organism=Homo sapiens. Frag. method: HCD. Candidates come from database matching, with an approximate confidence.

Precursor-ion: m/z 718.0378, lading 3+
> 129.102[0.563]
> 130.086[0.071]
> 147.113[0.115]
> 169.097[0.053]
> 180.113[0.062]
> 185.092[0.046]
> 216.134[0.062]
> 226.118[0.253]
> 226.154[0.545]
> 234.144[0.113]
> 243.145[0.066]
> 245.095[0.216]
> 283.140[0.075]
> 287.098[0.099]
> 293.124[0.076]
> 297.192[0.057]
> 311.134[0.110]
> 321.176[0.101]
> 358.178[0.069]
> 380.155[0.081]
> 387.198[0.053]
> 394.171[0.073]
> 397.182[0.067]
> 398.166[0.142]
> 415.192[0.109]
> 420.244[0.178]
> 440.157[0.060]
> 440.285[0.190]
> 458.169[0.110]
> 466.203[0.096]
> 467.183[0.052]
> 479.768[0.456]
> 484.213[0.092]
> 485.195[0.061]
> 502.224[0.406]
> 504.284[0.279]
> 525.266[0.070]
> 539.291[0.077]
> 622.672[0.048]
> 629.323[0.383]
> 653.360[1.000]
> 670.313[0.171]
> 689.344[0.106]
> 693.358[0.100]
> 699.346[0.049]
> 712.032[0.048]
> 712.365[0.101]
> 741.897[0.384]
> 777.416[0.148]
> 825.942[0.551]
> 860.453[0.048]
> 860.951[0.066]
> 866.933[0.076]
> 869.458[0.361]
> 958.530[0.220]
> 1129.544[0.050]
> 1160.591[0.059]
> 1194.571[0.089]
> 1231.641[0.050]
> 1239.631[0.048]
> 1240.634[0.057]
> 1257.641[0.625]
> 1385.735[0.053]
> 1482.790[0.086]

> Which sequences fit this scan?
DGNKSPAPKPSDLRPGDVSSK
P(correct): 0.99

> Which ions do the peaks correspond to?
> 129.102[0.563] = y1-H2O
> 130.086[0.071] = y1-NH3
> 147.113[0.115] = y1
> 169.097[0.053] = int(PA)
> 180.113[0.062] = ?
> 185.092[0.046] = int(SP)
> 216.134[0.062] = y2-H2O
> 226.118[0.253] = ?
> 226.154[0.545] = int(PK)
> 234.144[0.113] = y2
> 243.145[0.066] = int(NK)
> 245.095[0.216] = ?
> 283.140[0.075] = ?
> 287.098[0.099] = b3
> 293.124[0.076] = ?
> 297.192[0.057] = int(APK)
> 311.134[0.110] = ?
> 321.176[0.101] = y3
> 358.178[0.069] = ?
> 380.155[0.081] = ?
> 387.198[0.053] = a4
> 394.171[0.073] = ?
> 397.182[0.067] = b4-H2O
> 398.166[0.142] = b4-NH3
> 415.192[0.109] = b4
> 420.244[0.178] = y4
> 440.157[0.060] = ?
> 440.285[0.190] = ?
> 458.169[0.110] = ?
> 466.203[0.096] = ?
> 467.183[0.052] = ?
> 479.768[0.456] = y9^2+
> 484.213[0.092] = b5-H2O
> 485.195[0.061] = b5-NH3
> 502.224[0.406] = b5
> 504.284[0.279] = ?
> 525.266[0.070] = int(PKPSD)
> 539.291[0.077] = ?
> 622.672[0.048] = y18^3+
> 629.323[0.383] = y12^2+
> 653.360[1.000] = ?
> 670.313[0.171] = b7
> 689.344[0.106] = y7
> 693.358[0.100] = ?
> 699.346[0.049] = ?
> 712.032[0.048] = prec-H2O^3+
> 712.365[0.101] = prec-NH3^3+
> 741.897[0.384] = y14^2+
> 777.416[0.148] = y15^2+
> 825.942[0.551] = y16^2+
> 860.453[0.048] = y17-H2O^2+
> 860.951[0.066] = y17-NH3^2+
> 866.933[0.076] = b17^2+
> 869.458[0.361] = y17^2+
> 958.530[0.220] = y9
> 1129.544[0.050] = ?
> 1160.591[0.059] = y11
> 1194.571[0.089] = b12
> 1231.641[0.050] = ?
> 1239.631[0.048] = y12-H2O
> 1240.634[0.057] = y12-H2O isotope
> 1257.641[0.625] = y12
> 1385.735[0.053] = y13
> 1482.790[0.086] = y14